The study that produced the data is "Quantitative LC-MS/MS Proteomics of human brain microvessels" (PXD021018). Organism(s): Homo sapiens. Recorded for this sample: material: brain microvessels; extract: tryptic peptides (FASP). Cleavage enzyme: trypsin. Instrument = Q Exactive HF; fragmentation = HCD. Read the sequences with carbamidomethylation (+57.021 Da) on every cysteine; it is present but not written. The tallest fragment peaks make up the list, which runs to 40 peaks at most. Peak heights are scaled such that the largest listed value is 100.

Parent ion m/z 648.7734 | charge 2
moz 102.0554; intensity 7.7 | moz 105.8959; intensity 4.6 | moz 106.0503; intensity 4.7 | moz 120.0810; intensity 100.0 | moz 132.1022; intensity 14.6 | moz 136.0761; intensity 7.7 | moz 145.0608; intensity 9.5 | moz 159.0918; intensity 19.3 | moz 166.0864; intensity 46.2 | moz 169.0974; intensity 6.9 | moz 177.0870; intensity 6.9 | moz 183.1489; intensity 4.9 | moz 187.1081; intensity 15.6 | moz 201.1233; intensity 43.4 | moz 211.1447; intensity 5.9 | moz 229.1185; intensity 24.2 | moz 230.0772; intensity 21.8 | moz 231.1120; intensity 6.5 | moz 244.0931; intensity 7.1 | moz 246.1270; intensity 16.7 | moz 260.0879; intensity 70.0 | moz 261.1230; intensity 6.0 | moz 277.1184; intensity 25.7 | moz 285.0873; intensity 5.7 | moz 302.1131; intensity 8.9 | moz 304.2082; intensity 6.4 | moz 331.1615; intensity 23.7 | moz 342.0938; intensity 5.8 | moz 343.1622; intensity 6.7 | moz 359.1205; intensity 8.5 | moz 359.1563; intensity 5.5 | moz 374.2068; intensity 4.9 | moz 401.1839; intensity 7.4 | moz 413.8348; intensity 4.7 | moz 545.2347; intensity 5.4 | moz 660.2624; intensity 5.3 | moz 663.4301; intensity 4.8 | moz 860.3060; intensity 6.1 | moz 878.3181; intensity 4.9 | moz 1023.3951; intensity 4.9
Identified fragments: 166.0864: y1 +F | 145.0608: b2 +SG | 260.0879: b3 +D | 359.1563: b4 +V | 545.2347: b5 +W | 660.2624: b6 +D | 277.1184: y2-H2O | 331.1615: a4 | 201.1233: int DI-CO | 229.1185: int DI | 230.0772: int DN | 244.0931: int NE | 302.1131: int WD | 343.1622: int IDN | 359.1205: int DNE | 401.1839: int DVW | 102.0554: E immonium | 120.0810: F immonium | 159.0918: W immonium
Best hit: SGDVWDIDNEF
Estimated confidence: confident, 99%
Modifications: none
Molecular formula: C57H77N13O22
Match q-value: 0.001
Source protein: Transferrin receptor protein 1 (TFRC, P02786)
Protein positions: 750-760
Species: Homo sapiens
Measured neutral mass: 1295.532 Da
Termini: one end was not made by the enzyme